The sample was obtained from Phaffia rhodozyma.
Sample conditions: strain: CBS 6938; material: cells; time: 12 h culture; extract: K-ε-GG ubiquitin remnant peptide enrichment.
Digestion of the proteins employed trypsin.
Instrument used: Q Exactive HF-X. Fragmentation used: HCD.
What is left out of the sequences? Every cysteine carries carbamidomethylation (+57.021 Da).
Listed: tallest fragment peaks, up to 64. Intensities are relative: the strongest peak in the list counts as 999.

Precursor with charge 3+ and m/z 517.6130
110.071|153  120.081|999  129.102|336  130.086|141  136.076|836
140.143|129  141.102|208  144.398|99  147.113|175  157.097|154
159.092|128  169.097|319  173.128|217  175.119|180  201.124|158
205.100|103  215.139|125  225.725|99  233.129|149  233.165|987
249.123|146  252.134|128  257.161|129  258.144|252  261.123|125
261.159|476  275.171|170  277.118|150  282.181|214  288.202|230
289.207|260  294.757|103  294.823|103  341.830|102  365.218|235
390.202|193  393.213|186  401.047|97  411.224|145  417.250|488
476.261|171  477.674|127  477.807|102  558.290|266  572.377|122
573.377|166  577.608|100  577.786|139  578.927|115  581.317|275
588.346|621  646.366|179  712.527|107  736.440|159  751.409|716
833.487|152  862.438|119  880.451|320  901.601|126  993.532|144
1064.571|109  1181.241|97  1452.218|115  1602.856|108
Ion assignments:
* 147.113 = y1 +K
* 275.171 = y2 +Q
* 588.346 = y4 +AK[GG]
* 751.409 = y5 +Y
* 880.451 = y6 +E
* 993.532 = y7 +L
* 1064.571 = y8 +A
* 581.317 = y9(2+) +P
* 261.159 = b2 +LF
* 390.202 = b3 +E
* 558.290 = b5 +PA
* 129.102 = y1-H2O
* 130.086 = y1-NH3
* 257.161 = y2-H2O
* 258.144 = y2-NH3
* 862.438 = y6-H2O
* 233.165 = a2
* 141.102 = int. PA-CO
* 169.097 = int. PA
* 249.123 = int. FE-CO
* 277.118 = int. FE
* 282.181 = int. PAL
* 411.224 = int. EPAL
* 120.081 = imm. F
* 136.076 = imm. Y
Sequence: LFEPALEYAK[GG]QK (confidence 0.99)
Modifications: a diglycine remnant of ubiquitin on K10
Calculated monoisotopic mass: 1549.8140 Da
Mass error: +2.0 ppm
Intensity explained: 59%
Backbone bonds with an ion: 9 of 11
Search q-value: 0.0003
Protein match: Transaldolase (A0A0F7SQE1)
Residues: 52-63
Residues whose order the peaks leave open: L1-F2, A9-K10